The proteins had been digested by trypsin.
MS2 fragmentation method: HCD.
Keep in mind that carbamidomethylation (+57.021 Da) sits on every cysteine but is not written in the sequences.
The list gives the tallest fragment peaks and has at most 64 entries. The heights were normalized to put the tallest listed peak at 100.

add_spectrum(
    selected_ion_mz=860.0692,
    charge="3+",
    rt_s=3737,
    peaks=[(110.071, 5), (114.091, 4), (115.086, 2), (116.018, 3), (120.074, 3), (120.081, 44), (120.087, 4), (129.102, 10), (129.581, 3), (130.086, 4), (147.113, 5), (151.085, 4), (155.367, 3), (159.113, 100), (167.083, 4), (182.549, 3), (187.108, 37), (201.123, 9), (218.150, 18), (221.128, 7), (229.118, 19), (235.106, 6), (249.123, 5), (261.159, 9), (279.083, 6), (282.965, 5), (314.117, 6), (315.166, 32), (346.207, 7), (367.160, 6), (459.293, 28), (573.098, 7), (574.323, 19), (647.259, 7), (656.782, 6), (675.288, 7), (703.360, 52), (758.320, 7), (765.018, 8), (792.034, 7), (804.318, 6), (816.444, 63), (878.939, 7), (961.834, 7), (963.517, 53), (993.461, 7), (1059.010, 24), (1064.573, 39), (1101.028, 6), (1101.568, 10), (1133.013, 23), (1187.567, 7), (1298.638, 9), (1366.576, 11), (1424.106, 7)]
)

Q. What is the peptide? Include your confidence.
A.
1. SVQM[+15.9949]MTQSHSFSFTFLEDLQAK (90%)
2. SVQMM[+15.9949]TQSHSFSFTFLEDLQAK (10%)
The site of the modification is ambiguous.

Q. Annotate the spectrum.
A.
147.113	y1
218.150	y2
346.207	y3
459.293	y4
574.323	y5
703.360	y6
816.444	y7
963.517	y8
1064.573	y9
1298.638	y11
878.939	y15(2+)
1059.010	y18(2+)
187.108	b2
315.166	b3
129.102	y1-H2O
130.086	y1-NH3
201.123	y2-NH3
1187.567	y20-H2O(2+)
675.288	b12-H2O(2+)
159.113	a2
221.128	FT-CO internal
229.118	DL internal
235.106	SF internal
249.123	FT internal
261.159	FL internal
279.083	M[+15.9949]M internal
110.071	immonium H
120.081	immonium F